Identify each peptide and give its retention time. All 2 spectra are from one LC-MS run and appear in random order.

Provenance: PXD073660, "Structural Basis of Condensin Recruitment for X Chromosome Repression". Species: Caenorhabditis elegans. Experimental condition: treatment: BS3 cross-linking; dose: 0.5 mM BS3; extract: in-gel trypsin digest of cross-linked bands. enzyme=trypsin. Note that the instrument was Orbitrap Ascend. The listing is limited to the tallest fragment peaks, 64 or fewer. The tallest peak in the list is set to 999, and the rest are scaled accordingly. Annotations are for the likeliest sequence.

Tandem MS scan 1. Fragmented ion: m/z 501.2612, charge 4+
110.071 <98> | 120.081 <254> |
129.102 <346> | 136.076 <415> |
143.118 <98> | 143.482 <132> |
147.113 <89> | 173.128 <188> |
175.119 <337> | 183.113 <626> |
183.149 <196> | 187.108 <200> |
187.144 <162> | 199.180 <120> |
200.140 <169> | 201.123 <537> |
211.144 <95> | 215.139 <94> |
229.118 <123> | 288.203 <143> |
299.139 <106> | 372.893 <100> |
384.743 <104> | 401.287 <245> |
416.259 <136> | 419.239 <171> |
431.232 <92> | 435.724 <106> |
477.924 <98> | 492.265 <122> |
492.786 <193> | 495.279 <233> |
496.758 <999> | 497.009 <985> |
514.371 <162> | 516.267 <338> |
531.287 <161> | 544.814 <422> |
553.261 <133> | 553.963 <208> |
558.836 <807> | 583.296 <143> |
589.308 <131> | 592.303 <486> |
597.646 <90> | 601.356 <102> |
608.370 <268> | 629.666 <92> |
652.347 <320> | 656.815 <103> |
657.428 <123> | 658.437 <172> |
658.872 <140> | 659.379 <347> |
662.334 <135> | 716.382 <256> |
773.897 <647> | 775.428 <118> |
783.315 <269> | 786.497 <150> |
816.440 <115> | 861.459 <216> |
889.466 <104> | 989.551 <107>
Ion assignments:
| m/z | ion |
|---|---|
| 175.119 | y1 |
| 416.259 | y3 |
| 531.287 | y4 |
| 659.379 | y5 |
| 861.459 | y6 |
| 431.232 | y6(2+) |
| 989.551 | y7 |
| 495.279 | y7(2+) |
| 544.814 | y8(2+) |
| 601.356 | y9(2+) |
| 658.872 | y10(2+) |
| 716.382 | y11(2+) |
| 477.924 | y11(3+) |
| 773.897 | y12(2+) |
| 516.267 | y12(3+) |
| 553.963 | y13(3+) |
| 592.303 | y14(3+) |
| 553.261 | b5-18 |
| 783.315 | b7-18 |
| 200.140 | a2 |
| 496.758 | precursor-18(4+) |
| 497.009 | precursor-17(4+) |
| 201.123 | internal DL-28 |
| 229.118 | internal DL |
Assignment: QVDLDDDIVKW[Oxidation]KDIQR
Chance of being right: 90%
Alternatives: none in contention
Elution time: 47.6 minutes

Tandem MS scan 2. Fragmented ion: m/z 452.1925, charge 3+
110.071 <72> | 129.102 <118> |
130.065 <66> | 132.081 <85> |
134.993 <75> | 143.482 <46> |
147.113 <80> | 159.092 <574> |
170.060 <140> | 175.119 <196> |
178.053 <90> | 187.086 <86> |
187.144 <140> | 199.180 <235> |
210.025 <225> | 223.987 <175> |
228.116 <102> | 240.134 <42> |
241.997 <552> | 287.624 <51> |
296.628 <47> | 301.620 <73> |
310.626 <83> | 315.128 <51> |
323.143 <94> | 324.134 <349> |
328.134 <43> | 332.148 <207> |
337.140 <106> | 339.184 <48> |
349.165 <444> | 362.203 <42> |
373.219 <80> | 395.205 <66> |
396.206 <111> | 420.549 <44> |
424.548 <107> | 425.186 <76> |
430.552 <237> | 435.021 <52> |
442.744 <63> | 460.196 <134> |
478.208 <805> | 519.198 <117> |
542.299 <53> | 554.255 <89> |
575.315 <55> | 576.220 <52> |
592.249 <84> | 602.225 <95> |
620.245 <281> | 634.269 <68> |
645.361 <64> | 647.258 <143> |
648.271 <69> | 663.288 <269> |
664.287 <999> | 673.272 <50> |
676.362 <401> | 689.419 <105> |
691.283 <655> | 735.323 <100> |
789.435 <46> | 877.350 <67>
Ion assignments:
| m/z | ion |
|---|---|
| 175.119 | y1 |
| 349.165 | y2 |
| 478.208 | y3 |
| 664.287 | y4 |
| 735.323 | y5 |
| 554.255 | y8(2+) |
| 634.269 | y9(2+) |
| 519.198 | b4 |
| 620.245 | b5 |
| 310.626 | b5(2+) |
| 691.283 | b6 |
| 460.196 | y3-18 |
| 647.258 | y4-17 |
| 324.134 | y4-17(2+) |
| 301.620 | b5-18(2+) |
| 673.272 | b6-18 |
| 337.140 | b6-18(2+) |
| 592.249 | a5 |
| 663.288 | a6 |
| 159.092 | immonium W |
Assignment: SC[Carbamidomethyl]RDTAWEC[Propionamide]R
Chance of being right: 90%
Alternatives: none in contention
Elution time: 18.4 minutes